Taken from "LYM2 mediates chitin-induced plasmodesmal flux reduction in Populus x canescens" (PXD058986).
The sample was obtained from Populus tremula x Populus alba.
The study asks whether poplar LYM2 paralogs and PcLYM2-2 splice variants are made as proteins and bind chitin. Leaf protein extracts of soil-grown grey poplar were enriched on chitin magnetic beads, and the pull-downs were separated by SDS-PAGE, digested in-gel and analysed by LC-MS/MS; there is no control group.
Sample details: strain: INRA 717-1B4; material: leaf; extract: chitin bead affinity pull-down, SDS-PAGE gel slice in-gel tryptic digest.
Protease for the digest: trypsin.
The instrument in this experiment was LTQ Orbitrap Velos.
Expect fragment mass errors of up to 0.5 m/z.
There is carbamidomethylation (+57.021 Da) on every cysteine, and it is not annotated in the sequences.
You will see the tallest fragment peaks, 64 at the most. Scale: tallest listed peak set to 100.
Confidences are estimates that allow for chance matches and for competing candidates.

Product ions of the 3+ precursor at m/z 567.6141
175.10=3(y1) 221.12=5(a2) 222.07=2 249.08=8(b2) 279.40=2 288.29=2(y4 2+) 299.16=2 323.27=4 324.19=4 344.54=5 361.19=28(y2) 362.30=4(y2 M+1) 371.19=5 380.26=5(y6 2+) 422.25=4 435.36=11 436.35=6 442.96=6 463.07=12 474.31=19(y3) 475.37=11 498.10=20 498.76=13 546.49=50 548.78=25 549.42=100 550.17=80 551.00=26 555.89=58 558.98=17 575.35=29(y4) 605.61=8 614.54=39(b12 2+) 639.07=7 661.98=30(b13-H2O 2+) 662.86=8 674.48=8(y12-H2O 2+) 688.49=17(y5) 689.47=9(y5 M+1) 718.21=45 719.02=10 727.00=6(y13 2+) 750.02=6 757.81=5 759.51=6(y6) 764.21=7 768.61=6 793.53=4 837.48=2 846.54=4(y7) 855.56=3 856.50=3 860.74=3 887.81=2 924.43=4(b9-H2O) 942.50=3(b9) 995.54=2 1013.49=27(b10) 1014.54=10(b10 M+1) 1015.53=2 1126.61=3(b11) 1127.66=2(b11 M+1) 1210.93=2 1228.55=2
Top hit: FTSAFDDASALTLWR
Estimated confidence: confident, 99%
Observed mass: 1699.820 Da
Order taken from the database: F1-T2, S3-A8